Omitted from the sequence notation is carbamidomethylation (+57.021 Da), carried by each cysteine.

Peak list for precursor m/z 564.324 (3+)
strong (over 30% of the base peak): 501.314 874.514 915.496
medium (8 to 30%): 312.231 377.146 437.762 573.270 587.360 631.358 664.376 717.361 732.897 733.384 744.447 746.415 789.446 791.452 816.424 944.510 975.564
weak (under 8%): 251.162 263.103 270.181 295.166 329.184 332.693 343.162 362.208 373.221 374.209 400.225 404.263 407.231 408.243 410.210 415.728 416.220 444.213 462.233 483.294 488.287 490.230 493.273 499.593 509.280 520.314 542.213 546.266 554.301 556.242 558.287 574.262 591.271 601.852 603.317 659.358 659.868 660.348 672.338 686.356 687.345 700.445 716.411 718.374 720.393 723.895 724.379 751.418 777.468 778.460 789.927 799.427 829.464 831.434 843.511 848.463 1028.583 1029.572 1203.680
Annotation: y3 +TRK 404.263 | y4 +P 501.314 | y4(2+) 251.162 | y5 +Y 664.376 | y5(2+) 332.693 | y6 +L 777.468 | y7 +P 874.514 | y7(2+) 437.762 | y8 +T 975.564 | y8(2+) 488.287 | y10(2+) +NL 601.852 | y11(2+) +D 659.358 | y12(2+) +F 732.897 | y13(2+) +L 789.446 | b5 603.317 | b6 +L 716.411 | y12-H2O(2+) 723.895 | y12-NH3(2+) 724.379 | b7-H2O 799.427 | internal FD 263.103 | internal NLT 329.184 | internal DNL 343.162 | internal PLY 374.209 | internal FDN 377.146 | internal DNLT 444.213 | internal LFDN 490.230
Interpretation: ILFDNLTPLYPTRK (0.99)
Modified residues: none; Chemical formula: C80H127N19O21; Calculated monoisotopic mass: 1689.9454 Da; Backbone bonds with an ion: 11 of 13; Measured neutral mass: 1689.950 Da; Order not fixed by the main ion series: T12-K14
Further peaks fit a co-eluting peptide: FRVVELVQEAPYLK, charge 3, m/z 564.32; its peaks: y4 520.314 | b5 631.358 | y6 720.393 | b6 744.447 | b7 843.511

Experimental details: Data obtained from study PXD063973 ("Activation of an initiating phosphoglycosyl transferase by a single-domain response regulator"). This sample is of Myxococcus xanthus DK 1622 origin. Sample conditions: strain: DK1622 background; material: cells. Protease used: trypsin. Instrument: Orbitrap Exploris 480; fragmentation: HCD.